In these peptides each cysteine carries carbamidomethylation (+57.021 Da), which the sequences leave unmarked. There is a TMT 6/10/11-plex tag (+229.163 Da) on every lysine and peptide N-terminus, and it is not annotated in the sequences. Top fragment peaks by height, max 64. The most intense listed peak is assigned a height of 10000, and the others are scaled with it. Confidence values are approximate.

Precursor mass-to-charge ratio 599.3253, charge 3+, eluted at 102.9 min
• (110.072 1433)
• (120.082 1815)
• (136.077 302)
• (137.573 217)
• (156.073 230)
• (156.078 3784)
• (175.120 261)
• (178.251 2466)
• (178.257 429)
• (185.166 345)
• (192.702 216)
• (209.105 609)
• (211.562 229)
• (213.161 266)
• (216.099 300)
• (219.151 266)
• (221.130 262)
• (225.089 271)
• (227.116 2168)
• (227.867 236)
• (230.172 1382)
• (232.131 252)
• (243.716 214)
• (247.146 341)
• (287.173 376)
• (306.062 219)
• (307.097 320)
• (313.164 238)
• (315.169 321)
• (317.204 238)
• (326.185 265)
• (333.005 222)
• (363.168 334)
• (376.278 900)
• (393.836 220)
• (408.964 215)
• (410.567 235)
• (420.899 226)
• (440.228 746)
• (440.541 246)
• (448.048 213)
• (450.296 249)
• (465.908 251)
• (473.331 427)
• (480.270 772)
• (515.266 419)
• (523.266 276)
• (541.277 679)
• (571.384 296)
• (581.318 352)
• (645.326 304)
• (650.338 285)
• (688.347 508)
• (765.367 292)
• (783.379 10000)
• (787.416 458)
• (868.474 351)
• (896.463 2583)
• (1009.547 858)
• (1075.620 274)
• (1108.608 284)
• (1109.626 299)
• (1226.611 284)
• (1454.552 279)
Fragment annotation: 783.379 (b5), 156.078 (y1), 896.463 (b6), 227.116 (y2), 120.082 (imm F), 110.072 (imm H), 230.172 (tag ion), 1009.547 (b7), 480.270 (b2), 440.228 (y5), 541.277 (y6), 209.105 (y2-H2O), 688.347 (y7), 787.416 (y8), 581.318 (b3), 868.474 (a6), 185.166 (internal IV-CO), 247.146 (internal VF), 363.168 (internal FTGG), 315.169 (internal TGGV), 136.077 (imm Y), 216.099 (internal TGG), 765.367 (b5-H2O), 650.338 (b4-H2O), 1108.608 (b8), 523.266 (y6-H2O), 219.151 (internal VF-CO), 213.161 (internal IV), 326.185 (y3), 317.204 (b1)
Suggested sequence: SYTSDIIVFTGGVAH
Conf.: 0.99
Other possibilities: none in contention
Molecular formula: C79[13C]4H127N18[15N]O25; Mass error: +10.3 ppm; Share of listed intensity explained: 73%; Taxon: Desulfitobacterium hafniense; Termini: one end was not made by the enzyme; Stretches of unproven order: S4-D5

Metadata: Sample from Desulfitobacterium hafniense DCB-2. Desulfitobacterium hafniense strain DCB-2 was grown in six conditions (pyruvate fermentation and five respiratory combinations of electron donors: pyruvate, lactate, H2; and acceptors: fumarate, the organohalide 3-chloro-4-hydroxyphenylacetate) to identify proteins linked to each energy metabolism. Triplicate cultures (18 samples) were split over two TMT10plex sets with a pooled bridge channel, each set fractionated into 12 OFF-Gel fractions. Experimental condition: strain: DCB-2; material: cells; extract: OFF-Gel peptide fraction; fraction: 05. The sample was digested using trypsin. Recorded with HCD fragmentation (instrument: Orbitrap Fusion Lumos).